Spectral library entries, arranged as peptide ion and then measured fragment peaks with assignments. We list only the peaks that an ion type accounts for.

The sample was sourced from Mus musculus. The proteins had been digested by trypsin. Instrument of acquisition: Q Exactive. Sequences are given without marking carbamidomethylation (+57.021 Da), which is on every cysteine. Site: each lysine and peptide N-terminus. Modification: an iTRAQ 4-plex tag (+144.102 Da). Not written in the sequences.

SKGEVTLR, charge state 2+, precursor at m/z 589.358
112.0870,72 [immonium R-NH3];
145.1090,346 [cleaved tag];
157.1080,55 [y1-H2O];
158.0920,159 [y1-NH3];
175.1190,1000 [y1];
204.1470,61 [a1];
232.1410,94 [b1];
271.1770,77 [y2-NH3];
345.7050,208 [b4++];
395.2410,135 [b5++];
436.7580,155 [b6-H2O++];
445.7610,61 [b6++];
473.7920,72 [y7++];
488.3200,238 [y4];
580.3560,259 [parent-H2O++];
674.3860,200 [y6];
690.4050,279 [b4];
761.4770,64 [a5];
789.4720,119 [b5];
872.5080,212 [b6-H2O];
890.5190,111 [b6];
946.5800,142 [y7];
1003.6040,101 [b7]
Certainty: 95%
Runners-up: SEGKVTLR - 5%

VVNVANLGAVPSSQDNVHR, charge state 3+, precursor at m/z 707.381
110.0710,160 [immonium H];
145.1080,167 [cleaved tag];
171.1130,45 [int VA];
175.1190,301 [y1];
186.0870,46 [int AN];
228.1340,52 [int NL];
244.1770,50 [b1];
285.1550,60 [int NVA];
295.1520,44 [y2-NH3];
312.1770,206 [y2];
343.2450,55 [b2];
457.2890,324 [b3];
520.2490,108 [y9++];
525.2880,213 [y4];
528.3630,83 [a4];
556.3570,475 [b4];
627.3950,361 [b5];
640.3170,69 [y5];
713.4410,54 [a6];
741.4380,668 [b6];
854.5210,102 [b7];
855.4060,132 [y7];
894.5230,49 [b8-NH3];
911.5430,172 [b8];
942.4380,217 [y8];
982.5830,79 [b9];
1021.4810,80 [y9-H2O];
1022.4680,98 [y9-NH3];
1039.4910,1000 [y9];
1138.5601,62 [y10];
1266.6160,48 [y12]
Certainty: 99%

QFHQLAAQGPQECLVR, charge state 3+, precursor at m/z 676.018
101.0710,176 [immonium Q];
110.0710,174 [immonium H];
145.1080,392 [cleaved tag];
175.1190,353 [y1];
226.1190,110 [int PQ];
273.1670,147 [b1];
274.1880,76 [y2];
279.1510,73 [b3++];
343.1800,1000 [b4++];
399.7220,274 [b5++];
420.2340,105 [b2];
435.2410,135 [b6++];
529.3020,182 [a3];
547.3030,127 [y4];
557.2960,385 [b3];
657.3550,123 [a4];
658.3340,89 [y5-H2O];
685.3550,290 [b4];
787.3770,118 [y6-NH3];
798.4420,124 [b5];
804.4030,122 [y6];
869.4780,96 [b6];
901.4570,220 [y7];
958.4770,435 [y8];
1069.5070,151 [y9-NH3];
1086.5350,103 [y9];
1157.5760,110 [y10];
1228.6071,98 [y11]
Certainty: 99%

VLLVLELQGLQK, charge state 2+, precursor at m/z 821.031
145.1080,439 [cleaved tag];
185.1650,39 [int LV-CO];
213.1600,72 [int LV];
215.1390,27 [int LE-CO];
216.1820,158 [a1];
227.1750,49 [int LL];
242.1500,61 [int LQ];
243.1340,78 [int LE];
244.1770,359 [b1];
291.2150,416 [y1];
299.1710,80 [int LQG];
326.2440,66 [int LLV];
329.2670,42 [a2];
342.2020,44 [int VLE];
356.2180,34 [int LEL];
357.2620,640 [b2];
401.2640,105 [y2-H2O];
402.2460,256 [y2-NH3];
419.2730,235 [y2];
442.3510,256 [a3];
455.2860,47 [int LVLE];
470.3460,1000 [b3];
532.3580,139 [y3];
541.4200,65 [a4];
569.4150,407 [b4];
572.3520,27 [y4-NH3];
589.3790,454 [y4];
682.5000,109 [b5];
700.4120,191 [y5-NH3];
717.4380,153 [y5];
811.5420,123 [b6];
830.5230,226 [y6];
941.5540,59 [y7-H2O];
959.5650,181 [y7];
1055.6219,40 [y8-NH3];
1072.6479,265 [y8];
1171.7190,133 [y9];
1284.8000,66 [y10];
1397.8850,51 [y11]
Certainty: 99%

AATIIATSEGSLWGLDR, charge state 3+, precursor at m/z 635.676
102.0550,64 [immonium E];
145.1080,55 [cleaved tag];
158.0920,41 [y1-NH3];
159.0920,650 [immonium W];
171.0760,100 [int TS-H2O];
175.1190,407 [y1];
189.0870,74 [int TS];
199.0710,49 [int SE-H2O];
216.1460,43 [b1];
217.0820,86 [int SE];
244.1080,44 [int WG];
256.0930,49 [int SEG-H2O];
273.1190,82 [y2-NH3];
274.1030,56 [int SEG];
287.1830,64 [b2];
290.1460,73 [y2];
370.2200,310 [b3-H2O];
388.2310,477 [b3];
403.2280,46 [y3];
443.2240,61 [y4-NH3];
460.2510,480 [y4];
473.3200,137 [a4];
483.3050,406 [b4-H2O];
501.3150,1000 [b4];
614.3990,689 [b5];
629.3030,77 [y5-NH3];
646.3310,628 [y5];
685.4370,350 [b6];
759.4150,168 [y6];
768.4750,103 [b7-H2O];
786.4830,51 [b7];
846.4460,172 [y7];
885.4570,60 [y8-H2O];
903.4680,568 [y8];
1014.5010,62 [y9-H2O];
1032.5110,168 [y9];
1119.5410,170 [y10];
1128.5990,41 [b11-H2O];
1220.5890,56 [y11]
Certainty: 99%

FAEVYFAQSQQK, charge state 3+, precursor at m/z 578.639
101.0710,74 [immonium Q];
120.0810,681 [immonium F];
136.0760,390 [immonium Y];
145.1080,113 [cleaved tag];
191.1180,49 [int FA-CO];
198.0870,44 [int QS-H2O];
200.1030,65 [int AQ];
216.0980,61 [int QS];
219.1130,34 [int FA];
291.2140,436 [y1];
292.1780,82 [b1];
363.2150,57 [b2];
372.7090,53 [y5-H2O++];
401.2640,105 [y2-H2O];
402.2460,246 [y2-NH3];
419.2730,173 [y2];
464.2630,86 [a3];
492.2570,769 [b3];
529.3180,64 [y3-H2O];
530.3060,222 [y3-NH3];
547.3320,70 [y3];
563.3310,134 [a4];
591.3260,1000 [b4];
616.3550,31 [y4-H2O];
617.3370,49 [y4-NH3];
634.3640,401 [y4];
726.3950,124 [a5];
744.4130,41 [y5-H2O];
745.3960,141 [y5-NH3];
754.3890,598 [b5];
762.4230,98 [y5];
816.4340,38 [y6-NH3];
833.4610,87 [y6];
873.4630,39 [a6];
901.4580,124 [b6];
972.4950,32 [b7]
Certainty: 99%